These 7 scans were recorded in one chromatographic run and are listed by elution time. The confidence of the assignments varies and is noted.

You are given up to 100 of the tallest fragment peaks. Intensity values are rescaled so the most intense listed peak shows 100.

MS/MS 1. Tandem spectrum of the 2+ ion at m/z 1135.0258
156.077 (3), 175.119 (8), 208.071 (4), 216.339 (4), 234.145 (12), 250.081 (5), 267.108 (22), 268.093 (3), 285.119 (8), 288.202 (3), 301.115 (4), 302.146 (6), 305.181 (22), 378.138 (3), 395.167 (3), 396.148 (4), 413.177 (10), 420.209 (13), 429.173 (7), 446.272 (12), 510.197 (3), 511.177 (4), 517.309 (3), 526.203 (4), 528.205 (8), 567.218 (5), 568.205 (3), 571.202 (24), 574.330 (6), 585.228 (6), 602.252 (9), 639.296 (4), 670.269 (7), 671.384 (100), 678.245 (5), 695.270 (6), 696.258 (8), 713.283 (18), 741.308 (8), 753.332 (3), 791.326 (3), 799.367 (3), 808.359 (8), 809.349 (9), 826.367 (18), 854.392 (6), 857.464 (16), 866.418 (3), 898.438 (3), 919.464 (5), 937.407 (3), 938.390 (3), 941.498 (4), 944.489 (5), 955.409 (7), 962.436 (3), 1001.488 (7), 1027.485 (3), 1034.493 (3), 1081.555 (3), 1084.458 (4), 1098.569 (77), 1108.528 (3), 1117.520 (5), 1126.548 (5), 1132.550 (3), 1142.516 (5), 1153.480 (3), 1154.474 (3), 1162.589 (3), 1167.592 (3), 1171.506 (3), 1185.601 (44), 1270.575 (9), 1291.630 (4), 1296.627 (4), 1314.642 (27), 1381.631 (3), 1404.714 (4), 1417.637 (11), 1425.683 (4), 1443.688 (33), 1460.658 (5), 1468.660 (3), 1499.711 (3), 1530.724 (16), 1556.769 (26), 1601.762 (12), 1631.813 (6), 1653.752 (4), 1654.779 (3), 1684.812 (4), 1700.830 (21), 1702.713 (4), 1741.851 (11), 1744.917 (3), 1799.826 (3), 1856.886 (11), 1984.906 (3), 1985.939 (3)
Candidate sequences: no peptide assigned

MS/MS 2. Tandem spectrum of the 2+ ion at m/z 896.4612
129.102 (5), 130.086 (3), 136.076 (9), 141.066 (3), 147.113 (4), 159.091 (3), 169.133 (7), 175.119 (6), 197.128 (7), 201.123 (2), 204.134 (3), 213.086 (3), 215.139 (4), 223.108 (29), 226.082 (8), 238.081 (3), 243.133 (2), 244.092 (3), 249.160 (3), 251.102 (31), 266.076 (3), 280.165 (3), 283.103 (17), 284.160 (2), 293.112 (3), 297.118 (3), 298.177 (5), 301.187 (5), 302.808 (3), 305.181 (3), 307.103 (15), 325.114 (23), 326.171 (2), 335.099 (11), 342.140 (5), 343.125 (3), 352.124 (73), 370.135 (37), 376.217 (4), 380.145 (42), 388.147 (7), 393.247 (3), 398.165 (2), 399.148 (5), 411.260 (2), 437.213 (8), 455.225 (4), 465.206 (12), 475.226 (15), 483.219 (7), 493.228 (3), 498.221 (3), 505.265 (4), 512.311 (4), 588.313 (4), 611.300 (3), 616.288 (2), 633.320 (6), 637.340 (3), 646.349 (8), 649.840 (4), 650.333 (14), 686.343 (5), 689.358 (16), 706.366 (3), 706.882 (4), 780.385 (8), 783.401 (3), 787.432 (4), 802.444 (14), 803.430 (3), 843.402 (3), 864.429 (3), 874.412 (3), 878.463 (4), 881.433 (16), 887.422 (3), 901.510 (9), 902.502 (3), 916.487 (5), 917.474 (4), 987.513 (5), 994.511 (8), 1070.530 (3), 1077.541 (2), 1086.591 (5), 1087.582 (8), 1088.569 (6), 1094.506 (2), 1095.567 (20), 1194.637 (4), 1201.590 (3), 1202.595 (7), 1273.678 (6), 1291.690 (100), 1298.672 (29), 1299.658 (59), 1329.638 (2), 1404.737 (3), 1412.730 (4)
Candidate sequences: {"E[Carbamidomethyl]GGSIPVTLTFQEATGK": 0.40, "[Carbamidomethyl]-EGGSIPVTLTFQEATGK": 0.30}
The doubt is over which residue is modified.
Interpreted peaks for the leading candidate:
m/z 147.113: y_1
m/z 204.134: y_2
m/z 305.181: y_3
m/z 376.217: y_4
m/z 505.265: y_5
m/z 633.320: y_6
m/z 780.385: y_7
m/z 881.433: y_8
m/z 994.511: y_9
m/z 1095.567: y_10
m/z 1194.637: y_11
m/z 1291.690: y_12
m/z 646.349: y_12^2+
m/z 803.430: y_16^2+
m/z 244.092: b_2
m/z 388.147: b_4
m/z 129.102: y_1-H2O
m/z 130.086: y_1-NH3
m/z 616.288: y_6-NH3
m/z 1077.541: y_10-H2O
m/z 1273.678: y_12-H2O
m/z 637.340: y_12-H2O^2+
m/z 226.082: b_2-H2O
m/z 283.103: b_3-H2O
m/z 370.135: b_4-H2O
m/z 483.219: b_5-H2O
m/z 280.165: int. SIP-H2O
m/z 298.177: int. SIP
m/z 411.260: int. IPVT
m/z 512.311: int. PVTLT

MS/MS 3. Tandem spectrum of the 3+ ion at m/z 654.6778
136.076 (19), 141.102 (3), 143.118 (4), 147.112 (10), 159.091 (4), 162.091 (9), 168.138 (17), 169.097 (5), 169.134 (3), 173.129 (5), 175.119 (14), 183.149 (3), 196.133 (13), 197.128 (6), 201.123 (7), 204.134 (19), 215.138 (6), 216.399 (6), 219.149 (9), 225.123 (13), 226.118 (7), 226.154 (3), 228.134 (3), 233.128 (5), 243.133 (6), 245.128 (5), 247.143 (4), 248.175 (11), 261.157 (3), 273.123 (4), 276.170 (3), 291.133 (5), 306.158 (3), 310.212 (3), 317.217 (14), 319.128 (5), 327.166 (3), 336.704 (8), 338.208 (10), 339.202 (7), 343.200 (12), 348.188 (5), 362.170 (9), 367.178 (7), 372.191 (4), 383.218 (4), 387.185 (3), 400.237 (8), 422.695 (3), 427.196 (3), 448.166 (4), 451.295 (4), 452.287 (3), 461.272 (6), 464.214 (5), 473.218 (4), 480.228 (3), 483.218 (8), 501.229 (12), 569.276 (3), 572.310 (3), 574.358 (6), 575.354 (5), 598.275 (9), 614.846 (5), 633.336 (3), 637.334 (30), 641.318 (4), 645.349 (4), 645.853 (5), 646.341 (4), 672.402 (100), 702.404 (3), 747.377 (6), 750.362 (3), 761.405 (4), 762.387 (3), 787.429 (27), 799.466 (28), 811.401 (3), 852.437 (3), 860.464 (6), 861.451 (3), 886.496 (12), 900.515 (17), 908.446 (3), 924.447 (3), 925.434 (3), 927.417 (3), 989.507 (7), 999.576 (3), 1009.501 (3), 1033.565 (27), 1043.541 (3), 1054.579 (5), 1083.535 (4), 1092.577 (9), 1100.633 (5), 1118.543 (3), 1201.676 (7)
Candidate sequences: {"[Acetyl]-LSGSNPYTTVTPQIINSK": 0.90}
Formula: C86H140N22O30
Intensity explained: 27%
Interpreted peaks:
m/z 147.112: y_1
m/z 348.188: y_3
m/z 461.272: y_4
m/z 574.358: y_5
m/z 702.404: y_6
m/z 799.466: y_7
m/z 400.237: y_7^2+
m/z 900.515: y_8
m/z 999.576: y_9
m/z 1100.633: y_10
m/z 1201.676: y_11
m/z 243.133: b_2
m/z 387.185: b_4
m/z 501.229: b_5
m/z 598.275: b_6
m/z 343.200: y_6-NH3^2+
m/z 225.123: b_2-H2O
m/z 483.218: b_5-H2O
m/z 215.138: a_2
m/z 327.166: int. TPQ
m/z 339.202: int. PQI
m/z 362.170: int. PYT
m/z 452.287: int. PQII
m/z 136.076: imm. Y

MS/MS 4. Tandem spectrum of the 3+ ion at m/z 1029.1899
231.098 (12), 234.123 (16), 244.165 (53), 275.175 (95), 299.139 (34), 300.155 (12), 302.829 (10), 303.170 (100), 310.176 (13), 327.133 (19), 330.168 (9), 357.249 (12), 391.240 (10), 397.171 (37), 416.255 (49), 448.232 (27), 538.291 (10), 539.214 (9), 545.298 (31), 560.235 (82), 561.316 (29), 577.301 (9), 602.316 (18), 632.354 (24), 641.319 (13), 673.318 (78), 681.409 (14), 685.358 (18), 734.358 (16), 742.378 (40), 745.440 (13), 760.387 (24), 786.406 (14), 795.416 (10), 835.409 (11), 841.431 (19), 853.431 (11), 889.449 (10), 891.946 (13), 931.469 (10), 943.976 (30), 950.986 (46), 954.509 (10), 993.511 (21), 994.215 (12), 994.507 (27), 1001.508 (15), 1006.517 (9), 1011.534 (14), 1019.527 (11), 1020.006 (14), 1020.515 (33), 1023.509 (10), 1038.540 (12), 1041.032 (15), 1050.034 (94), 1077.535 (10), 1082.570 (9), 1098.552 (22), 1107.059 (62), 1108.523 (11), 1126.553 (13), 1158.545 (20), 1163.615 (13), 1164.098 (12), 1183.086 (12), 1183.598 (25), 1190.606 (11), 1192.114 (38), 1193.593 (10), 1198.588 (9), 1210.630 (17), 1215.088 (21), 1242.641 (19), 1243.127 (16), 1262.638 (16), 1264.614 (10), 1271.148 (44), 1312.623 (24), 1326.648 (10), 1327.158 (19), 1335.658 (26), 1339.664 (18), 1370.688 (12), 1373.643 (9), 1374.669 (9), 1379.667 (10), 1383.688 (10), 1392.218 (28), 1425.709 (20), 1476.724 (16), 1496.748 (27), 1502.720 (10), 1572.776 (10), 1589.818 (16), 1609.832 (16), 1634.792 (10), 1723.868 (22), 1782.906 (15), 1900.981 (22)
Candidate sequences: {"[Delta:H(2)C(2)]-LYLEGTGINPTPVDLHEQQLSLNQHSR": 0.85}
Intensity explained: 53%
Interpreted peaks:
m/z 641.319: y_5
m/z 841.431: y_7
m/z 954.509: y_8
m/z 1082.570: y_9
m/z 1210.630: y_10
m/z 1339.664: y_11
m/z 1476.724: y_12
m/z 1589.818: y_13
m/z 795.416: y_13^2+
m/z 1900.981: y_16
m/z 950.986: y_16^2+
m/z 1001.508: y_17^2+
m/z 1050.034: y_18^2+
m/z 1107.059: y_19^2+
m/z 1163.615: y_20^2+
m/z 1192.114: y_21^2+
m/z 1242.641: y_22^2+
m/z 1271.148: y_23^2+
m/z 1335.658: y_24^2+
m/z 1392.218: y_25^2+
m/z 303.170: b_2
m/z 416.255: b_3
m/z 545.298: b_4
m/z 602.316: b_5
m/z 760.387: b_7
m/z 1496.748: b_14
m/z 1609.832: b_15
m/z 1193.593: y_10-NH3
m/z 1572.776: y_13-NH3
m/z 786.406: y_13-H2O^2+
m/z 1041.032: y_18-H2O^2+
m/z 1098.552: y_19-NH3^2+
m/z 1183.086: y_21-H2O^2+
m/z 1183.598: y_21-NH3^2+
m/z 1262.638: y_23-NH3^2+
m/z 1326.648: y_24-H2O^2+
m/z 1327.158: y_24-NH3^2+
m/z 1383.688: y_25-NH3^2+
m/z 685.358: b_6-H2O
m/z 742.378: b_7-H2O
m/z 993.511: b_18-H2O^2+
m/z 275.175: a_2
m/z 1023.509: p-NH3^3+
m/z 300.155: int. LEG

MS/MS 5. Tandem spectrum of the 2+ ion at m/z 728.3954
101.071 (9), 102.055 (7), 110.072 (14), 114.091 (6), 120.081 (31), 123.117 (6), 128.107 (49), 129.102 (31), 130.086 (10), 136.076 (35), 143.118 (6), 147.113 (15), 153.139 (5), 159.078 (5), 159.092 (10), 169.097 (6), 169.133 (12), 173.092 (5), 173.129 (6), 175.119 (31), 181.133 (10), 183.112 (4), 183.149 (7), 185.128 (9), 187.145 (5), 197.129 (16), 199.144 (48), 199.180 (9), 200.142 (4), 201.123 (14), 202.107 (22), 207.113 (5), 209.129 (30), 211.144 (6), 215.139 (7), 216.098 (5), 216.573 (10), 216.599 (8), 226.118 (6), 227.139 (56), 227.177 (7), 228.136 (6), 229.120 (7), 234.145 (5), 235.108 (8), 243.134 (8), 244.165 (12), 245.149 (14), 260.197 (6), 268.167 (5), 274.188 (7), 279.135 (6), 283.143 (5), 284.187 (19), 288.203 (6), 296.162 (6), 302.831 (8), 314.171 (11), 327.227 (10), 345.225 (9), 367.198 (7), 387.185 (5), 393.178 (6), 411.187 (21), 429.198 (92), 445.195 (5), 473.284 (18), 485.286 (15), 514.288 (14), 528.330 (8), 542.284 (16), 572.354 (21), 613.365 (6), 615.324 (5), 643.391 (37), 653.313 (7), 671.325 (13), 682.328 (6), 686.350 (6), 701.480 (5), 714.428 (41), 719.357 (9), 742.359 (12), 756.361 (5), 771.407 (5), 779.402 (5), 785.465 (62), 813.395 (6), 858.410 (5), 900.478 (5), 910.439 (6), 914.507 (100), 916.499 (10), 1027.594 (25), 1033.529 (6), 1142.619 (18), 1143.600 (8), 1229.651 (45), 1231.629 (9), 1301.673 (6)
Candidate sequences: {"[Acetyl]-LASDIEAAAVQAVR": 0.70}
Interpreted peaks:
m/z 175.119: y_1
m/z 274.188: y_2
m/z 345.225: y_3
m/z 473.284: y_4
m/z 572.354: y_5
m/z 643.391: y_6
m/z 714.428: y_7
m/z 785.465: y_8
m/z 914.507: y_9
m/z 1027.594: y_10
m/z 1142.619: y_11
m/z 1229.651: y_12
m/z 615.324: y_12^2+
m/z 227.139: b_2
m/z 314.171: b_3
m/z 429.198: b_4
m/z 542.284: b_5
m/z 671.325: b_6
m/z 742.359: b_7
m/z 813.395: b_8
m/z 209.129: b_2-H2O
m/z 296.162: b_3-H2O
m/z 411.187: b_4-H2O
m/z 653.313: b_6-H2O
m/z 128.107: a_1
m/z 199.144: a_2
m/z 514.288: a_5
m/z 159.078: int. AS
m/z 201.123: int. DI-CO
m/z 215.139: int. IE-CO
m/z 228.136: int. VQ
m/z 229.120: int. DI
m/z 243.134: int. IE
m/z 445.195: int. SDIE
m/z 101.071: imm. Q
m/z 102.055: imm. E

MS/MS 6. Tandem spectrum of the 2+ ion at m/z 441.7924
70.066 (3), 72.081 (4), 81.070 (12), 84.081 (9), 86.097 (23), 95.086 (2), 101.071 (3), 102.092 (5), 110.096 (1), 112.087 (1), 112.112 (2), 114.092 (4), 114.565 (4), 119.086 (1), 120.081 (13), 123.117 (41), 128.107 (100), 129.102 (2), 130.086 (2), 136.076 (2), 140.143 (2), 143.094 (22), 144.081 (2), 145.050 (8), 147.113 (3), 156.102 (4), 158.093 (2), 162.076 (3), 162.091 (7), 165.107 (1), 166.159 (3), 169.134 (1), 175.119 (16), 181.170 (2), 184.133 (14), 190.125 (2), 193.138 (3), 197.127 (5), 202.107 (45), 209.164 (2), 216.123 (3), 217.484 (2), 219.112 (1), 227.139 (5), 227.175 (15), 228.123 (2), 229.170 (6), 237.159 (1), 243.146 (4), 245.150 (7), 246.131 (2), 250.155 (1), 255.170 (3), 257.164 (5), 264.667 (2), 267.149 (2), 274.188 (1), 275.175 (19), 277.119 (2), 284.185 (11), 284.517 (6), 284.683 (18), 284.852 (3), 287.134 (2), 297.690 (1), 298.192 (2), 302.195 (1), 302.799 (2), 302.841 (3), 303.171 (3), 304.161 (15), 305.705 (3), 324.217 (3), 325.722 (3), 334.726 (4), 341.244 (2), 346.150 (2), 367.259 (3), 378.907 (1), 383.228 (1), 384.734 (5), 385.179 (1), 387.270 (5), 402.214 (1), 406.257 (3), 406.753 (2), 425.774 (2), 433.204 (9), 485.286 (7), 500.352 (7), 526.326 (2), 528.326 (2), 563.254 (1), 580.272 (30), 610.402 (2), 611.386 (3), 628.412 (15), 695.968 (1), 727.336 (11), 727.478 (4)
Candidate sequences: {"[Acetyl]-LVQLLVR": 0.75}
Interpreted peaks:
m/z 175.119: y_1
m/z 274.188: y_2
m/z 387.270: y_3
m/z 500.352: y_4
m/z 628.412: y_5
m/z 727.478: y_6
m/z 156.102: b_1
m/z 255.170: b_2
m/z 383.228: b_3
m/z 158.093: y_1-NH3
m/z 257.164: y_2-NH3
m/z 611.386: y_5-NH3
m/z 237.159: b_2-H2O
m/z 128.107: a_1
m/z 227.175: a_2
m/z 72.081: imm. V
m/z 86.097: imm. L/I
m/z 101.071: imm. Q
m/z 112.087: imm. R-NH3

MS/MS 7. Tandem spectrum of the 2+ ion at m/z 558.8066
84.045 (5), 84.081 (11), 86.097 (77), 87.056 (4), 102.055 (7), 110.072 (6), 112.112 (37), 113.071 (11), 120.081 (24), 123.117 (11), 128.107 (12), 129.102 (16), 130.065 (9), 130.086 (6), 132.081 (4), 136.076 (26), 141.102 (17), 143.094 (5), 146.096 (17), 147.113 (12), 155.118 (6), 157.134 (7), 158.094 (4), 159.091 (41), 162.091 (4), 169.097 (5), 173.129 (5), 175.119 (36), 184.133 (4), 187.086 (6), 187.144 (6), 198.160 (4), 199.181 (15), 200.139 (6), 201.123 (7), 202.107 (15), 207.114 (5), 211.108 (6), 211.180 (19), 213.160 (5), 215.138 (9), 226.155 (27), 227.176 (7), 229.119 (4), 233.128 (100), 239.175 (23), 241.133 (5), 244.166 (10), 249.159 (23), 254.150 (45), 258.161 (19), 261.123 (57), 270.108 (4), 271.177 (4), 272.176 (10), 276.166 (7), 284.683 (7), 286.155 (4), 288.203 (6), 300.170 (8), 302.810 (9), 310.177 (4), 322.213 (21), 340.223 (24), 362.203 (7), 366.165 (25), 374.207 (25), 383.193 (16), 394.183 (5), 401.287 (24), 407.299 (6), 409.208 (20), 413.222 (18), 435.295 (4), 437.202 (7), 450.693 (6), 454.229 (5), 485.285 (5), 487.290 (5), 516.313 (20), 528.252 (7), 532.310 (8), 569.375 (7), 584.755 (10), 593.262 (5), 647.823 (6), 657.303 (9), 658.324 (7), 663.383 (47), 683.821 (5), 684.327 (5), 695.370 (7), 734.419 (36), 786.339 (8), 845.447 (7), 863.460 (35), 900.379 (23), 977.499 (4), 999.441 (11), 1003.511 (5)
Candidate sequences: {"[Delta:H(2)C(2)]-INEAFDLLR": 0.85}
Intensity explained: 36%
Interpreted peaks:
m/z 175.119: y_1
m/z 288.203: y_2
m/z 401.287: y_3
m/z 516.313: y_4
m/z 663.383: y_5
m/z 734.419: y_6
m/z 863.460: y_7
m/z 977.499: y_8
m/z 254.150: b_2
m/z 383.193: b_3
m/z 454.229: b_4
m/z 158.094: y_1-NH3
m/z 271.177: y_2-NH3
m/z 845.447: y_7-H2O
m/z 366.165: b_3-NH3
m/z 437.202: b_4-NH3
m/z 112.112: a_1
m/z 226.155: a_2
m/z 84.045: imm. E-H2O
m/z 86.097: imm. L/I
m/z 87.056: imm. N
m/z 102.055: imm. E
m/z 120.081: imm. F

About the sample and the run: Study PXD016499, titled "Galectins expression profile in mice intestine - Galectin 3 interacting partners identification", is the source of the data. The biological material was derived from Mus musculus. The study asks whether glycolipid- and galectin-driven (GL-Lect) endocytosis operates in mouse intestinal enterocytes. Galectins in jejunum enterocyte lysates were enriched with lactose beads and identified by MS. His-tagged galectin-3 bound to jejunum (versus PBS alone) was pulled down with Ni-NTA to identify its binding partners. The sample: strain: C57BL/6; material: jejunum enterocytes. Protease for the digest: trypsin. Which fragmentation method? HCD.